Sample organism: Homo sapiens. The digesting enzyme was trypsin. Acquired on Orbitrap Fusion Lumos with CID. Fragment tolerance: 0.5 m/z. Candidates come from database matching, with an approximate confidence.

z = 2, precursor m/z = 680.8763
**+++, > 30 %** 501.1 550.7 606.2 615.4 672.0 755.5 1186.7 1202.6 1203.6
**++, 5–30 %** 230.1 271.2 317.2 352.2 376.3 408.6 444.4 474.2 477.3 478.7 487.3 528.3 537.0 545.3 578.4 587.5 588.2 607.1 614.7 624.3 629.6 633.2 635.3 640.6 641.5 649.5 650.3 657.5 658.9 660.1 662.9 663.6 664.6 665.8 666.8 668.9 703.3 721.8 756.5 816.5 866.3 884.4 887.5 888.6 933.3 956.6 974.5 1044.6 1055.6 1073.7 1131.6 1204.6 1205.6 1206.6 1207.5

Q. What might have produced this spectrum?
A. (+229.16)-SC(+57.02)EPLASVLR (99%)

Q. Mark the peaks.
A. 271.2 (y2-NH3), 317.2 (b1), 477.3 (b2), 528.3 (y5-NH3), 545.3 (y5), 578.4 (a3), 588.2 (b3-H2O), 606.2 (b3), 607.1 (b3 13C), 672.0 (prec-H2O(2+)), 703.3 (b4), 755.5 (y7), 756.5 (y7 13C), 816.5 (b5), 884.4 (y8), 887.5 (b6), 888.6 (b6 13C), 956.6 (b7-H2O), 974.5 (b7), 1044.6 (y9), 1055.6 (b8-H2O), 1073.7 (b8), 1186.7 (b9)

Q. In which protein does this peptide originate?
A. Ribonuclease inhibitor (RNH1, P13489), residues 158 to 167.

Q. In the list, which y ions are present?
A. y5, y7, y8 and y9.

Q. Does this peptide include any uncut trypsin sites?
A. No.